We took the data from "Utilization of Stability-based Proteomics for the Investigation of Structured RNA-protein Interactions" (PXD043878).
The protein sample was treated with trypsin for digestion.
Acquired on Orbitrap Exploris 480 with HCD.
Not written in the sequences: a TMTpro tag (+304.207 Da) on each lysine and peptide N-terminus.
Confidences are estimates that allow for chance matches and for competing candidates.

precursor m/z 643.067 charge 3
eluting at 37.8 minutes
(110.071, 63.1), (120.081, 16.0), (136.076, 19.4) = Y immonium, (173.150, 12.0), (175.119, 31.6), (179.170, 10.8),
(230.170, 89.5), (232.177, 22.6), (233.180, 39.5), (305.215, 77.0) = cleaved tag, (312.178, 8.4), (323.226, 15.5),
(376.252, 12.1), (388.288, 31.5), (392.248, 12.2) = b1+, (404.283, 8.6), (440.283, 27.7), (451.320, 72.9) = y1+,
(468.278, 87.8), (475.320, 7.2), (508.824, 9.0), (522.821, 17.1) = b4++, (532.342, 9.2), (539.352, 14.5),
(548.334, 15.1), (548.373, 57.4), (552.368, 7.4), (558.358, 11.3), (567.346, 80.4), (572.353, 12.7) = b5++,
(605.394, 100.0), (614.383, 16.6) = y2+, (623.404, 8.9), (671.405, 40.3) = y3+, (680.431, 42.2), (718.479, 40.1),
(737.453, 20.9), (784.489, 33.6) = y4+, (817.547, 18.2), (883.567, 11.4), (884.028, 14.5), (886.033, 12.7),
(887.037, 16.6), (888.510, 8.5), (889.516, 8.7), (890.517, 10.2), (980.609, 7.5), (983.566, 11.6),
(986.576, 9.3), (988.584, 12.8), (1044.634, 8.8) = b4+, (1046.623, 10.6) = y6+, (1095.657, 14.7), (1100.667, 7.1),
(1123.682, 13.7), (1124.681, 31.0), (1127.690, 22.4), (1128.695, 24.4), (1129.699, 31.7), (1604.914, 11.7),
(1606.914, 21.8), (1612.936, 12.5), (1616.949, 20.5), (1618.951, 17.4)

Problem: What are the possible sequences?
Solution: SGKYVLGYK
P(correct): 99%

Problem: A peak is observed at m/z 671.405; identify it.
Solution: The peak at m/z 671.405 comes from y3+, that is, the last 3 residues (GYK), charge 1+.

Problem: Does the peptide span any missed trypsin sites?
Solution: 1, after K3.

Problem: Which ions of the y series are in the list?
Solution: y1, y2, y3, y4 and y6.